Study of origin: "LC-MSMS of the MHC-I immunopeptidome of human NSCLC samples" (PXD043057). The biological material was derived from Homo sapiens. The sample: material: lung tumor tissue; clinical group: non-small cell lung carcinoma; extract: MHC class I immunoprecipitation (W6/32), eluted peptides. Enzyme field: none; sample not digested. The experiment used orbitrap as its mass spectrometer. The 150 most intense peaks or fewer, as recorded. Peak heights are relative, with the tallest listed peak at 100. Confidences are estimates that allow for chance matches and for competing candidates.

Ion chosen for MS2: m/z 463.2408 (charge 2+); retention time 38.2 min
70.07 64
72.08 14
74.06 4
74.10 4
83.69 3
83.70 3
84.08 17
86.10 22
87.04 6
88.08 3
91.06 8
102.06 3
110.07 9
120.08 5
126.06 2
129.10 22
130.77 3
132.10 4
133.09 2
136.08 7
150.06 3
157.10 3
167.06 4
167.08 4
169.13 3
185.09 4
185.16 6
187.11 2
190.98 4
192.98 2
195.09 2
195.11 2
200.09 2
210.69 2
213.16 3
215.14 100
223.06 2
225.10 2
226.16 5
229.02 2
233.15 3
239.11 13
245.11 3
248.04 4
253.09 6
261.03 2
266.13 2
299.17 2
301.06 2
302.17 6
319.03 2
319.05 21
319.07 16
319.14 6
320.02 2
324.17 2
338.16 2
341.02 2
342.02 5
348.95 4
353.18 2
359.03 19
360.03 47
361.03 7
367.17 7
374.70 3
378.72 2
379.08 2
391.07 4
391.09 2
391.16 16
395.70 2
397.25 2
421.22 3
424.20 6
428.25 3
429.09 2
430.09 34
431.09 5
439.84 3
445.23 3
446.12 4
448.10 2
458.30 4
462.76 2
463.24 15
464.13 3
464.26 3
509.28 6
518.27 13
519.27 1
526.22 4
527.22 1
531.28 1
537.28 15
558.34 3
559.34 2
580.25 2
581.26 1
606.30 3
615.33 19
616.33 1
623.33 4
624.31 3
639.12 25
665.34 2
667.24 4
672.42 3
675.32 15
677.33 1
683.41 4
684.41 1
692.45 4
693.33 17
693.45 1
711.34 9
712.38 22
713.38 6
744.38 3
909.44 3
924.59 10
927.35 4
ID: THQGLSSPV (confidence 0.99)
Chemical formula: C39H64N12O14; Precursor mass error: +0.6 ppm; Explained intensity: 34%; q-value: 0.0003; Observed mass: 924.467 Da; Residues whose order the peaks leave open: T1-H2, P8-V9
Ion assignments:
215.14  y2
302.17  y3
239.11  b2
367.17  b3
424.20  b4
537.28  b5
624.31  b6
711.34  b7
606.30  b6-H2O
693.33  b7-H2O
395.70  b8-H2O++
74.06  a1
509.28  a5
299.17  int QGL
70.07  Imm-P
72.08  Imm-V
86.10  Imm-L/I
110.07  Imm-H